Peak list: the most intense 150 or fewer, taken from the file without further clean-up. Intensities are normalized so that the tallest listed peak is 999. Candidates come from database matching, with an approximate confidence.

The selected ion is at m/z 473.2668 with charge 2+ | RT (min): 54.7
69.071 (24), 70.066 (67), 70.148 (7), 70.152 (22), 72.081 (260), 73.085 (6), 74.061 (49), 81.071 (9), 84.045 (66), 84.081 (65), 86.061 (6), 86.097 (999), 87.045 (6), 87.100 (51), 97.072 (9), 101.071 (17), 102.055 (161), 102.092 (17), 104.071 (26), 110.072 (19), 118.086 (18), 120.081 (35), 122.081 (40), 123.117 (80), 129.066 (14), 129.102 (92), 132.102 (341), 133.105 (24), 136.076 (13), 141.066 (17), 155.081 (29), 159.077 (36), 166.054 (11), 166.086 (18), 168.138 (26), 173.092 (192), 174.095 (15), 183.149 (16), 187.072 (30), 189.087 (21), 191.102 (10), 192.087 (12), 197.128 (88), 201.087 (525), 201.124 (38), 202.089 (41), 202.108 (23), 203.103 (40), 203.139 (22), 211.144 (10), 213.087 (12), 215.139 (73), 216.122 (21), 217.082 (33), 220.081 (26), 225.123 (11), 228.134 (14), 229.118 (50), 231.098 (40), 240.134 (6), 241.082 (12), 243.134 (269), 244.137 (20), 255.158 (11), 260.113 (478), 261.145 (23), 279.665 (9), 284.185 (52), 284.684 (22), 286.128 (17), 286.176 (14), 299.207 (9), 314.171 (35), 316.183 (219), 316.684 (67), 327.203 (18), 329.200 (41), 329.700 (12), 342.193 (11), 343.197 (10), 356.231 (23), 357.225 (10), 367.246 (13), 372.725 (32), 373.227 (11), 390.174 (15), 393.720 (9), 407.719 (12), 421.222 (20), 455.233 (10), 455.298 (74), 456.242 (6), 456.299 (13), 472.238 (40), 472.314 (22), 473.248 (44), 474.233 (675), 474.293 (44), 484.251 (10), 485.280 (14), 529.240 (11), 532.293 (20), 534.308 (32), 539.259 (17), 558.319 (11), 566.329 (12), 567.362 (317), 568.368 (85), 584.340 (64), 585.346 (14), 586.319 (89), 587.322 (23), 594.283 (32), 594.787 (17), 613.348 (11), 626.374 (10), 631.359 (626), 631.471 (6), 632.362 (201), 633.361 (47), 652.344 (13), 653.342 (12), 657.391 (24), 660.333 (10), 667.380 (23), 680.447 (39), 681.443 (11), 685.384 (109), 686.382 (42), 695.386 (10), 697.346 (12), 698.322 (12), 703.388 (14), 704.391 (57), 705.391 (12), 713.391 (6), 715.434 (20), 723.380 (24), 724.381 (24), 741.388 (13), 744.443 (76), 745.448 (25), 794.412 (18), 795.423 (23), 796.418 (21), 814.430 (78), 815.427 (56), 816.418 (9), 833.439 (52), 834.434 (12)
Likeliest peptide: TEKGGLVEI
Certainty: probable, 85%
Runners-up: something else, unlikely, 15%
Mods: none; Explained intensity: 33%; Cleavages seen: 4 of 8; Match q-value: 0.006; Protein match: AT-rich interactive domain-containing protein 3B (ARID3B, Q8IVW6); Residues: 257-265; Neutral mass: 944.519 Da; Order not fixed by the main ion series: T1-E2, K3-L6
Ions assigned: 132.10: y1 | 261.15: y2 | 715.43: y7 | 231.10: b2 | 586.32: b6 | 685.38: b7 | 814.43: b8 | 407.72: b8^2 | 243.13: y2-H2O | 213.09: b2-H2O | 667.38: b7-H2O | 74.06: a1 | 203.10: a2 | 657.39: a7 | 228.13: internal GGL | 327.20: internal GGLV | 356.23: internal KGGL | 72.08: immonium V | 84.05: immonium E-H2O | 84.08: immonium K-NH3 | 86.10: immonium L/I | 102.06: immonium E | 73.09: immonium V 13C | 87.10: immonium L/I 13C | 133.11: y1 13C | 244.14: y2-H2O 13C | 587.32: b6 13C | 686.38: b7 13C | 815.43: b8 13C

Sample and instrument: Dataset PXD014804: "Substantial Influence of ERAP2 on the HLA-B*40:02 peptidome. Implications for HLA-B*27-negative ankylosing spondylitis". Sample source (organism): Homo sapiens. Experimental condition: strain: HMy2.C1R transfected with HLA-B*40:02; material: B lymphoblastoid cells; extract: HLA class I-bound peptides (W6/32 immunoaffinity, acid elution). The peptides were analyzed without enzymatic digestion. Mass spectrometer Q Exactive, fragmentation HCD.